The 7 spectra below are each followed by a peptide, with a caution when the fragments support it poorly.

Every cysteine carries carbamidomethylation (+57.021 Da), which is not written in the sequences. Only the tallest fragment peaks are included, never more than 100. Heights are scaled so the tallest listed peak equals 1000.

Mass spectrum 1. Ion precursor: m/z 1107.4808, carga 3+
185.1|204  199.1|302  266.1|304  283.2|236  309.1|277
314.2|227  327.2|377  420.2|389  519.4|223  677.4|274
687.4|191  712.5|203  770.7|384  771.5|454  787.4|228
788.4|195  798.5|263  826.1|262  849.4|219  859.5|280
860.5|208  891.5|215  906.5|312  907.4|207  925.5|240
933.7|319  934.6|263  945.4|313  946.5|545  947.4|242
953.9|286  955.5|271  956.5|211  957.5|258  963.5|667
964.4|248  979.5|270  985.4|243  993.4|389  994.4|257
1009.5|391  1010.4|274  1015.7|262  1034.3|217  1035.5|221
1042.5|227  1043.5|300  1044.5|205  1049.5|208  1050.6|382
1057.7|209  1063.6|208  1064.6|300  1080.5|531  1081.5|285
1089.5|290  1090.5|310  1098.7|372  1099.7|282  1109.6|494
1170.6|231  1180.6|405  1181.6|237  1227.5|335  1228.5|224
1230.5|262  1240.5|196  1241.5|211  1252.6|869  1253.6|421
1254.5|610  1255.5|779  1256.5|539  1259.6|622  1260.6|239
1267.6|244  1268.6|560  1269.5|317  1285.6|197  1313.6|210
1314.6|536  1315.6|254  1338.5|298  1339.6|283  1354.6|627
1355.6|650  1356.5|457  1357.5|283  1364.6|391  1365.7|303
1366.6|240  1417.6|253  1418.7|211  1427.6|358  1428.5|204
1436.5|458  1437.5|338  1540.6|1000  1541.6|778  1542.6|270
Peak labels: y2+ +QK[Label:13C(6)15N(2)] (283.2), y3+ +H (420.2), y4+ +V (519.4), y7+ +SQD (849.4), y8+ +G (906.5), y9+ +S (993.4), y10+ +S (1080.5), y11+ +F (1227.5), y12+ +S (1314.6), y14+ +PE (1540.6), y17++ +PTQ (933.7), b9+ (1034.3), b12++ +STM (677.4), y23-H2O++ (1267.6), b12-H3PO4+ (1255.5), y8+ iso1 (907.4), y9+ iso1 (994.4), y10+ iso1 (1081.5), y11+ iso1 (1228.5), b12-H3PO4+ iso1 (1256.5), y12+ iso1 (1315.6), y14+ iso1 (1541.6)
Match: TNSDS[Phospho]ALHQSTMTPTQPESFSSGSQDVHQK[Label:13C(6)15N(2)]
Posterior probability: 0.30
Lower-ranked matches: TNS[Phospho]DSALHQSTMTPTQPESFSSGSQDVHQK[Label:13C(6)15N(2)] - 0.25; TNSDSALHQS[Phospho]TMTPTQPESFSSGSQDVHQK[Label:13C(6)15N(2)] - 0.15; TNSDSALHQSTMT[Phospho]PTQPESFSSGSQDVHQK[Label:13C(6)15N(2)] - 0.10

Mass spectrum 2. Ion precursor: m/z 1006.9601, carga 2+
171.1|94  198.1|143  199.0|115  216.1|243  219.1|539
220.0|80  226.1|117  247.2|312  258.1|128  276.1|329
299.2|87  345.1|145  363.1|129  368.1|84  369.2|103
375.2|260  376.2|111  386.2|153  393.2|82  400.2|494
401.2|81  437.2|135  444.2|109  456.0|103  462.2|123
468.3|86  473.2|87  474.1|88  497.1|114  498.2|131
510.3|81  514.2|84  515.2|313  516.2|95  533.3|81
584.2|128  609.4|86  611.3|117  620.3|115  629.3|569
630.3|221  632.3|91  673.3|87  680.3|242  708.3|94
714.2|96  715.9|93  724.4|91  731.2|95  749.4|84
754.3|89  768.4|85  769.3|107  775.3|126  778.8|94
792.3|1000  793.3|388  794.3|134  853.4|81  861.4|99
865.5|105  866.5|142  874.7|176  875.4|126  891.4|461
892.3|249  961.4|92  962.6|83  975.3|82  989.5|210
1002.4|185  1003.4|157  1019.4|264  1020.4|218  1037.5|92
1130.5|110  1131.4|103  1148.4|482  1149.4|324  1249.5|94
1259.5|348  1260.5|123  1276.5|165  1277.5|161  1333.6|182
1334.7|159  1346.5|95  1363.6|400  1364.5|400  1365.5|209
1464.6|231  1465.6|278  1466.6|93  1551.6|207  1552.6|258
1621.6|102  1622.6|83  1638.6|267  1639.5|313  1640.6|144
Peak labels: y2+ +EK (276.1), y3+ +S (363.1), y11+ (1333.6), b6+ (680.3), y2-H2O+ (258.1), y3-H2O+ (345.1), y5-H3PO4+ (533.3), y6-H3PO4+ (620.3), y7-H3PO4+ (749.4), b8-H2O+ (891.4), b8-H2O+ iso1 (892.3), y11+ iso1 (1334.7)
Match: LEPEPNTKTRESTS[Phospho]SEK
Posterior probability: 0.65
Lower-ranked matches: LEPEPNTKTRESTSS[Phospho]EK - 0.20; LEPEPNTKTRES[Phospho]TSSEK - 0.10

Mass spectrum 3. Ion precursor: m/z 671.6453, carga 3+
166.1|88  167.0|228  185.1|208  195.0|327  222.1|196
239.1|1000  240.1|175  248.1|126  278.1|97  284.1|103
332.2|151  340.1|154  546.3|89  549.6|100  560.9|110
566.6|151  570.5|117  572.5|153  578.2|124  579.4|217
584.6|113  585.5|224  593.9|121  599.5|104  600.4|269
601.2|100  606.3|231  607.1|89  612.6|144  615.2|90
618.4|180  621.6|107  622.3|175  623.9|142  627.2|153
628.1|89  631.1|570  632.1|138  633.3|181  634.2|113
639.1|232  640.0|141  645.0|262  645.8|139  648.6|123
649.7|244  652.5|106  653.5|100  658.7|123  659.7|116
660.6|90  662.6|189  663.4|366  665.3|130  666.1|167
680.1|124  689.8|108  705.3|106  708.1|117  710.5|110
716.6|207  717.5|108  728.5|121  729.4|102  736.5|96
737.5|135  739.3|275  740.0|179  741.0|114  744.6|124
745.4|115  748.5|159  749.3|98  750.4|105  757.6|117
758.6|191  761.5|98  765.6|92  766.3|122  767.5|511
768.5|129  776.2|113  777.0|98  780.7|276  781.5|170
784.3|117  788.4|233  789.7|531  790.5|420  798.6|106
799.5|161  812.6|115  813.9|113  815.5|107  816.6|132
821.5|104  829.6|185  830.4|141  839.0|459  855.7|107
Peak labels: y1+ +R[Label:13C(6)15N(4)] (185.1), y6+ (663.4), y10++ (631.1), b2+ +TH (239.1), b3+ +T (340.1), y16-H3PO4++ (839.0)
Match: THTTALAGR[Label:13C(6)15N(4)]S[Phospho]PS[Phospho]PASGR[Label:13C(6)15N(4)]R[Label:13C(6)15N(4)]
Posterior probability: 0.35
Lower-ranked matches: THTT[Phospho]ALAGR[Label:13C(6)15N(4)]SPS[Phospho]PASGR[Label:13C(6)15N(4)]R[Label:13C(6)15N(4)] - 0.35; THTT[Phospho]ALAGR[Label:13C(6)15N(4)]S[Phospho]PSPASGR[Label:13C(6)15N(4)]R[Label:13C(6)15N(4)] - 0.15; THT[Phospho]TALAGR[Label:13C(6)15N(4)]SPS[Phospho]PASGR[Label:13C(6)15N(4)]R[Label:13C(6)15N(4)] - 0.05

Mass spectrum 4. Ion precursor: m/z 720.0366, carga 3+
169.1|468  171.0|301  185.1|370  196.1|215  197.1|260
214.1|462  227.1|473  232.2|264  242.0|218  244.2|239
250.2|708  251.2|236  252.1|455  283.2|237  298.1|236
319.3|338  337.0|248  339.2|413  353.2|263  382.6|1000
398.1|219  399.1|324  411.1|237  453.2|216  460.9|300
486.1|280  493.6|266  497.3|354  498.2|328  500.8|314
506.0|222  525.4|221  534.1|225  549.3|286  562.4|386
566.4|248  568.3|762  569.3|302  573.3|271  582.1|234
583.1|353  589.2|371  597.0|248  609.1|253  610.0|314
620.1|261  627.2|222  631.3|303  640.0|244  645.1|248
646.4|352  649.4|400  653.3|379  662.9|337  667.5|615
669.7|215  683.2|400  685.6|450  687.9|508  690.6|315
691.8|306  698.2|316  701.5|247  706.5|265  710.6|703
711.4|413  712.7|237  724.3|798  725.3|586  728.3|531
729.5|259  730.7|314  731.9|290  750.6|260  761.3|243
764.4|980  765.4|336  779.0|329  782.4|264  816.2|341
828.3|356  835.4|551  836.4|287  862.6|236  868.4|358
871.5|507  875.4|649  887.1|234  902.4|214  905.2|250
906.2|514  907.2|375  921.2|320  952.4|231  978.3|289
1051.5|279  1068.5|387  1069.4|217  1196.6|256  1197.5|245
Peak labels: y2+ +PK[Label:13C(6)15N(2)] (252.1), y3+ +S (339.2), y6+ +ASA (568.3), y7+ +V (667.5), y8+ +P (764.4), y9+ +A (835.4), y18++ (871.5), b2+ +LK[Label:13C(6)15N(2)] (250.2), b17++ (875.4), y15-H2O++ (706.5), y18-H2O++ (862.6), b2-H2O+ (232.2), b3-H2O+ (399.1), b6-H3PO4+ (631.3), b9-H3PO4++ (506.0), b16-H3PO4++ (782.4), b19-H3PO4++ (905.2), a5+ (573.3), y5+ or y11++ (497.3), parent-H3PO4+++ (687.9), y6+ iso1 (569.3), y8+ iso1 (765.4), y9+ iso1 (836.4)
Match: LK[Label:13C(6)15N(2)]S[Phospho]PSQK[Label:13C(6)15N(2)]QDGGTAPVASASPK[Label:13C(6)15N(2)]
Posterior probability: 0.90
Lower-ranked matches: LK[Label:13C(6)15N(2)]SPS[Phospho]QK[Label:13C(6)15N(2)]QDGGTAPVASASPK[Label:13C(6)15N(2)] - 0.05
Mods: a heavy SILAC label on K2, phosphorylation on S3, a heavy SILAC label on K7 and a heavy SILAC label on K21 | Elemental formula: C69[13C]18H149N20[15N]6O34P | Share of listed intensity explained: 28% | Order not fixed by the main ion series: L1-K2, P4-T12, A16-S17, P20-K21

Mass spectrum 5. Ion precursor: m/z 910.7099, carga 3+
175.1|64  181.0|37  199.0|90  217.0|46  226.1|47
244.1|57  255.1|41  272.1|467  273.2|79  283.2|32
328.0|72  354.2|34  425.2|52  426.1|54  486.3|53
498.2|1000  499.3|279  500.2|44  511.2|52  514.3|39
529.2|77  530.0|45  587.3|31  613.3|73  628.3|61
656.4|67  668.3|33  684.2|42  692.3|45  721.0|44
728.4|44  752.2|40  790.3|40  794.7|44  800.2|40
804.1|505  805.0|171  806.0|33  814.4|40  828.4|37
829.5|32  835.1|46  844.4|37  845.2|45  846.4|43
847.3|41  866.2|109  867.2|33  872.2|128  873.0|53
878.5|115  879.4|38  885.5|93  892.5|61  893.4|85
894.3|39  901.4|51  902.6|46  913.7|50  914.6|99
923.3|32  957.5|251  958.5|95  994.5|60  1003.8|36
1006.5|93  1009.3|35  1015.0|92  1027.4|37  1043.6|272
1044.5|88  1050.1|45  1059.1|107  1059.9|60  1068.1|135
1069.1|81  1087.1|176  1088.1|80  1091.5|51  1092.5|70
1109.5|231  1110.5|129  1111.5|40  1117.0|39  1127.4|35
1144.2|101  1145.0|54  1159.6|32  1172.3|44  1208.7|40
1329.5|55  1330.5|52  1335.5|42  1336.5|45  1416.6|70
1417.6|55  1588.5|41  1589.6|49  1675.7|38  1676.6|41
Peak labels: y1+ +R (175.1), y2+ +P (272.1), y4+ +PE (498.2), y5+ +D (613.3), y6+ +D (728.4), y9+ +GEL (1027.4), y12++ +EKR (721.0), y17++ (1006.5), y19++ +GD (1092.5), b2+ +ES (217.0), b19++ (1059.1), y15-H3PO4++ (885.5), y17-H3PO4++ (957.5), y18-H3PO4++ (1015.0), y19-H3PO4++ (1043.6), y20-H3PO4++ (1087.1), y21-H3PO4++ (1144.2), y22-H3PO4++ (1208.7), b2-H2O+ (199.0), b5-H2O+ (529.2), b20-H3PO4++ (1068.1), b16-H2O++ or b16-NH3++ (872.2), parent-H3PO4+++ (878.5), y4+ iso1 (499.3)
Match: ESENSGDSGYPS[Phospho]EKRGELDDPEPR
Posterior probability: 0.80
Lower-ranked matches: ESENSGDS[Phospho]GYPSEKRGELDDPEPR - 0.20

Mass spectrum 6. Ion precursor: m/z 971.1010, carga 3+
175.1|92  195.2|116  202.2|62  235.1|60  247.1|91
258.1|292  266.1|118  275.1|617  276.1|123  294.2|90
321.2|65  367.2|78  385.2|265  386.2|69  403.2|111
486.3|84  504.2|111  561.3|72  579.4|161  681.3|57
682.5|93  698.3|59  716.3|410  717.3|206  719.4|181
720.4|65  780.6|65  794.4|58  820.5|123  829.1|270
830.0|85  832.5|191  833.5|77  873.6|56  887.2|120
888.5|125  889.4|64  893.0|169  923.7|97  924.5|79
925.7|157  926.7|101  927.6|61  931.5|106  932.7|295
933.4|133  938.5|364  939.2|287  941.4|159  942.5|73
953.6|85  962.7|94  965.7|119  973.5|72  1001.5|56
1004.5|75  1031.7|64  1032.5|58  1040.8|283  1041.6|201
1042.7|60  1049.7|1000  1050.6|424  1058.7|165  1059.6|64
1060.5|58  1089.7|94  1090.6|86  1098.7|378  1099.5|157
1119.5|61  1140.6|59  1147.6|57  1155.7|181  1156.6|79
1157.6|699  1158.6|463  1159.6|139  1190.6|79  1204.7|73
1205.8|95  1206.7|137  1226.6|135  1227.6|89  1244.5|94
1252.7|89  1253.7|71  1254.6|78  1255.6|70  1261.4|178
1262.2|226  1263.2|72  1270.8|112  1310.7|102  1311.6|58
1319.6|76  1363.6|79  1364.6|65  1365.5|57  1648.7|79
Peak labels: y1+ +R (175.1), y4+ +WSL (561.3), y6+ +GT (719.4), y7+ +I (832.5), y8+ +V (931.5), y10+ +PE (1157.6), y18++ (1098.7), y20++ +PD (1204.7), b2+ +HH (275.1), b3+ +Q (403.2), b3++ (202.2), b4+ +T (504.2), b6+ +PD (716.3), b13++ (794.4), y10-NH3+ (1140.6), y11-H3PO4+ (1226.6), y12-H3PO4++ (682.5), y16-H3PO4++ (932.7), y17-H3PO4++ (1001.5), y18-H2O++ (1089.7), b3-H2O+ (385.2), b4-H2O+ (486.3), b6-H2O+ (698.3), b8-NH3+ (933.4), b10-NH3+ (1190.6), b14-H3PO4++ (829.1), a2+ (247.1), y10++ or y15-H3PO4+++ (579.4), y18-H3PO4++ or y17++ (1049.7), parent-H3PO4+++ (938.5), b6+ iso1 (717.3), y6+ iso1 (720.4), y7+ iso1 (833.5), y10+ iso1 (1158.6), y11-H3PO4+ iso1 (1227.6)
Match: HHQTPDPHQEENHS[Phospho]PEVIGTWSLR
Posterior probability: 0.99
Mods: phosphorylation on S14 | Elemental formula: C122H180N39O43P | Share of listed intensity explained: 50% | Order not fixed by the main ion series: P5-D6, P7-H13, P15-E16, G19-T20, W21-L23

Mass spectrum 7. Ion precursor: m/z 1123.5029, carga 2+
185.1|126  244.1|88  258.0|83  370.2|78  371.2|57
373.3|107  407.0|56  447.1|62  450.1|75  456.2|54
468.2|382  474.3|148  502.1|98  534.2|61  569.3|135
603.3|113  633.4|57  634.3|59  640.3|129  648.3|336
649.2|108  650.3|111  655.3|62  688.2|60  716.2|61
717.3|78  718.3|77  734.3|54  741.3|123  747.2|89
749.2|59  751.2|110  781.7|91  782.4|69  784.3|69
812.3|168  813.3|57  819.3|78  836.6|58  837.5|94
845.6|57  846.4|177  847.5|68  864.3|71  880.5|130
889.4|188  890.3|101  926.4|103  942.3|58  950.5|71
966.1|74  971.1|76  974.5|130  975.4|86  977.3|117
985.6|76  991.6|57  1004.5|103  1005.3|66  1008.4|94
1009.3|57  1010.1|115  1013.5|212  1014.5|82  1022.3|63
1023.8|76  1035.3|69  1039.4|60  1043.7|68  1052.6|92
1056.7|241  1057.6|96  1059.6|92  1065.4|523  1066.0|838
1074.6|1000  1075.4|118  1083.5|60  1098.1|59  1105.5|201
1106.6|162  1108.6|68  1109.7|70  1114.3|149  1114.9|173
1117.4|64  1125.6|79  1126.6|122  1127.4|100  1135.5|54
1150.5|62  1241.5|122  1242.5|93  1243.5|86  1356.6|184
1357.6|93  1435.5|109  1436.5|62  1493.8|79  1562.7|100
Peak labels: y1+ +R[Label:13C(6)15N(4)] (185.1), y4+ +PSV (468.2), y5+ +T (569.3), y6+ +A (640.3), y7+ +T (741.3), y8+ +A (812.3), y9+ +N (926.4), y10+ +S (1013.5), y11+ +L (1126.6), y12+ +D (1241.5), y13+ +D (1356.6), y14+ +H (1493.8), y14++ (747.2), b3+ +EAG (258.0), b9+ (1005.3), y11-H2O+ (1108.6), y15-H3PO4+ (1562.7), y19-H3PO4++ (974.5), y20-H3PO4++ (1010.1), b7-H3PO4+ (655.3), b10-H3PO4+ (1022.3), b11-H3PO4+ (1135.5), a9+ (977.3), b18-H3PO4++ or y17-H3PO4++ (889.4), parent-H3PO4++ (1074.6), parent-H2O++ (1114.3), y8+ iso1 (813.3), y10+ iso1 (1014.5), y12+ iso1 (1242.5), y13+ iso1 (1357.6)
Match: EAGLSQS[Phospho]HDDLSNATATPSVR[Label:13C(6)15N(4)]
Posterior probability: 0.50
Lower-ranked matches: EAGLS[Phospho]QSHDDLSNATATPSVR[Label:13C(6)15N(4)] - 0.50

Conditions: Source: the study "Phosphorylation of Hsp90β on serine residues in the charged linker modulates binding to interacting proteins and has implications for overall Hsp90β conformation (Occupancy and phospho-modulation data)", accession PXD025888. This sample is of Homo sapiens origin. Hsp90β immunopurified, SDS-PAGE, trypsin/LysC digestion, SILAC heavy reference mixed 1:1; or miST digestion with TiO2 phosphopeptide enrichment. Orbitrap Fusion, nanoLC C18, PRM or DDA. The spectra were recorded on Orbitrap Fusion. MS2 resolution: low (0.5 m/z tolerance).